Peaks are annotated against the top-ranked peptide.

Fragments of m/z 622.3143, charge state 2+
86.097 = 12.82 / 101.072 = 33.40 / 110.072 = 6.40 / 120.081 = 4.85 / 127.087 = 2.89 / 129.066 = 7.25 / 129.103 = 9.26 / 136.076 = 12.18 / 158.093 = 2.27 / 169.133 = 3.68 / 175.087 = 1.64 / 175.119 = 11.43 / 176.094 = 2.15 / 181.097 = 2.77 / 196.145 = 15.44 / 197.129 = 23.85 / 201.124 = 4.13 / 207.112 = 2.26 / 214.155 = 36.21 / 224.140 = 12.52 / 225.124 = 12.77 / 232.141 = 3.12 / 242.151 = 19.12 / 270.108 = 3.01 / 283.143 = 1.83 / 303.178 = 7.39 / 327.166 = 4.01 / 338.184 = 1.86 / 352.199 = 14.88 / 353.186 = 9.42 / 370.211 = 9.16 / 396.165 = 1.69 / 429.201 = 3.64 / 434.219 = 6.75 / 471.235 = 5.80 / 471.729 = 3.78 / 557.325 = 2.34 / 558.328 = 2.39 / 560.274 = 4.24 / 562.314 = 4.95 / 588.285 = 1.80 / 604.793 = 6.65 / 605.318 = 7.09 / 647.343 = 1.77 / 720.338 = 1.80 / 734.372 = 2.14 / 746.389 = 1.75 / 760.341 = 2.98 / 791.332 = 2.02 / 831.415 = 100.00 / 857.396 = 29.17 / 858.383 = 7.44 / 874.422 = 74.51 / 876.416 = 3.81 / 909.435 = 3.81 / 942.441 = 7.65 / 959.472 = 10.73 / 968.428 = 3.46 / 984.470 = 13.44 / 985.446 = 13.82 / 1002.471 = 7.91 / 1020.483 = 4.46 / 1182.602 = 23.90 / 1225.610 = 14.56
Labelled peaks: 175.119 y1 | 232.141 y2 | 303.178 y3 | 434.219 y4 | 605.318 y5 | 720.338 y6 | 874.422 y8 | 1002.471 y9 | 242.151 b2 | 370.211 b3 | 471.235 b8++ | 158.093 y1-NH3 | 588.285 y5-NH3 | 760.341 y7-NH3 | 857.396 y8-NH3 | 429.201 y8-NH3++ | 984.470 y9-H2O | 985.446 y9-NH3 | 224.140 b2-H2O | 225.124 b2-NH3 | 352.199 b3-H2O | 353.186 b3-NH3 | 101.072 a1 | 214.155 a2 | 129.066 AG internal | 270.108 PGD internal | 283.143 QPG internal | 86.097 immonium L/I
Shortlist:
- QIQPGDK(+43.01)MAGR	90%
Elemental formula: C50H86N18O17S
Precursor mass error: +0.1 ppm
Explained intensity: 54%
Bond coverage: 8 of 10
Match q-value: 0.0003
Order taken from the database: Q1-I2, P4-G5

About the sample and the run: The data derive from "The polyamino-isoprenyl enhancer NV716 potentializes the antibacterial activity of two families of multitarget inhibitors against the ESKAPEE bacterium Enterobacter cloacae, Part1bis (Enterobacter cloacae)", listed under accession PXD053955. The biological source of the sample is Enterobacter cloacae. Sample details: strain: ATCC 23355; material: cell lysate; extract: streptavidin enrichment of click-labelled proteins. Digestion was done with trypsin. Data were collected on Q Exactive Plus. Charge deconvolution was applied to those fragments whose charge was readable.